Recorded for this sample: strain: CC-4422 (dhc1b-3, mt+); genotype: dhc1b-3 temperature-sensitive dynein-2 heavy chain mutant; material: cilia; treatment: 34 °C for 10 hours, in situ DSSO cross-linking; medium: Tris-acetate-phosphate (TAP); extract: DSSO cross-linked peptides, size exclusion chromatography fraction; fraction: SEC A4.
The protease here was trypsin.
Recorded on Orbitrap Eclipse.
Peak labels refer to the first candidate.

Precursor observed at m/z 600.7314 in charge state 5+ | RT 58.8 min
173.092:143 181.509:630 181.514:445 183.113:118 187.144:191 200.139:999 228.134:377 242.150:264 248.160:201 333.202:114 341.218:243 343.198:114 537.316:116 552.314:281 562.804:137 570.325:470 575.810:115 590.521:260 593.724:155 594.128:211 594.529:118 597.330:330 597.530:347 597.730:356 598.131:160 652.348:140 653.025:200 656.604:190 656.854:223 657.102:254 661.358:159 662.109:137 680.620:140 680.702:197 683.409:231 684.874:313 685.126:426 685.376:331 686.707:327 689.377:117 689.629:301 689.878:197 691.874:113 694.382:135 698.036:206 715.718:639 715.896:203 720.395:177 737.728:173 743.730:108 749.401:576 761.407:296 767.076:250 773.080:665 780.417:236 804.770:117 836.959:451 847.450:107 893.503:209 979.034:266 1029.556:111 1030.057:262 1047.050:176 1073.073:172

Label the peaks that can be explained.
200.139: a_2
773.080: y_21 3+
715.718: y_19 3+
749.401: y_20 3+
570.325: b_5
836.959: y_14 2+
228.134: b_2
597.730: p-NH3 5+ iso2
597.530: p-NH3 5+ iso1
597.330: p-NH3 5+
686.707: y_18 3+
552.314: b_5-H2O
979.034: y_17 2+
242.150: int(LQ)
1030.057: y_18 2+ iso1
341.218: b_3
780.417: y_13 2+
683.409: b_6
893.503: y_15 2+
715.896: y_12 2+
248.160: y_2
653.025: y_17 3+
1073.073: y_19 2+
173.092: int(AT)
537.316: y_9 2+
343.198: int(LQT)
1029.556: y_18 2+
847.450: y_7

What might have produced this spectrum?
NLLQTLATSTGNILENKDLLDKLNETK (99%)